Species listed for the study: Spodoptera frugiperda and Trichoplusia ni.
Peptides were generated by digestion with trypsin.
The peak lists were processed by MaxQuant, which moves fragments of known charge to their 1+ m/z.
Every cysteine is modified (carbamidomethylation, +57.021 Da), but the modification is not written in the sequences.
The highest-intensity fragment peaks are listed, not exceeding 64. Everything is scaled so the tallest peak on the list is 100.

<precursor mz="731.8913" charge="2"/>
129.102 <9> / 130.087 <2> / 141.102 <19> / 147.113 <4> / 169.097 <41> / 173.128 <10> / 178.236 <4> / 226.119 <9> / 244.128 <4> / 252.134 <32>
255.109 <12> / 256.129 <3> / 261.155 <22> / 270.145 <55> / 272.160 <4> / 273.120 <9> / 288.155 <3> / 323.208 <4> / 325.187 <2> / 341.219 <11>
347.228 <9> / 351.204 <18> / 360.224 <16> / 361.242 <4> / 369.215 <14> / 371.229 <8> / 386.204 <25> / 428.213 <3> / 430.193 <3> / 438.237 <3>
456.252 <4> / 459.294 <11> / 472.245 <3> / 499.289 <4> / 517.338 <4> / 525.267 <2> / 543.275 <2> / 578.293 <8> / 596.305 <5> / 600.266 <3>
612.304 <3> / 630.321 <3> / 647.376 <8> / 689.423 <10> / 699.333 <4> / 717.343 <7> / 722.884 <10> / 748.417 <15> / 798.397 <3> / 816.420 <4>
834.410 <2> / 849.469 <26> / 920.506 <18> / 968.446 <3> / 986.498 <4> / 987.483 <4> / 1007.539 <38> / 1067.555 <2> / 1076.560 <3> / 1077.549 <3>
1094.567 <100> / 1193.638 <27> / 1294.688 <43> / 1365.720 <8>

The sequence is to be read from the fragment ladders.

Neutral mass 1461.768 Da (precursor m/z 731.8913, 2+).

y ladder as read from the C-terminus, with water plus a proton (19.018) as the base:
y1 147.113: +128.095 = K
y2 261.155: +114.042 = N
y3 360.224: +99.069 = V
y4 459.294: +99.070 = V
y6 647.376: +188.082 = tentatively S + T, order unknown
y7 748.417: +101.041 = T
y8 849.469: +101.052 = T
y9 920.506: +71.037 = A
y10 1007.539: +87.033 = S
y11 1094.567: +87.028 = S
y12 1193.638: +99.071 = V
y13 1294.688: +101.050 = T
y14 1365.720: +71.032 = A
From the last y ion up to MH+: 97.06 = P

b series, N-terminal end first, starting from the mass of a proton (1.007):
b2 169.097: +168.090 = tentatively A + P, order unknown
b3 270.145: +101.048 = T
b4 369.215: +99.070 = V
b5 456.252: +87.037 = S
b6 543.275: +87.023 = S
b? 816.420: +273.145 = a gap of unknown composition

From these steps alone: PATVSSATT<gap 188.082>VVNK.

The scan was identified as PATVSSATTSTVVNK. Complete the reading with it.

- ST: calculated 188.080, observed 188.082
The whole peptide comes to 1461.767 Da, against 1461.768 measured.

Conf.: 0.99
Ions assigned:
147.113 y1
261.155 y2
360.224 y3
459.294 y4
647.376 y6
748.417 y7
849.469 y8
920.506 y9
1007.539 y10
1094.567 y11
1193.638 y12
1294.688 y13
1365.720 y14
169.097 b2
270.145 b3
369.215 b4
456.252 b5
543.275 b6
816.420 b9
129.102 y1-H2O
130.087 y1-NH3
244.128 y2-NH3
1076.560 y11-H2O
1077.549 y11-NH3
252.134 b3-H2O
351.204 b4-H2O
438.237 b5-H2O
525.267 b6-H2O
596.305 b7-H2O
798.397 b9-H2O
141.102 a2
341.219 a4
722.884 parent-H2O^2
272.160 int. ATV
288.155 int. TVS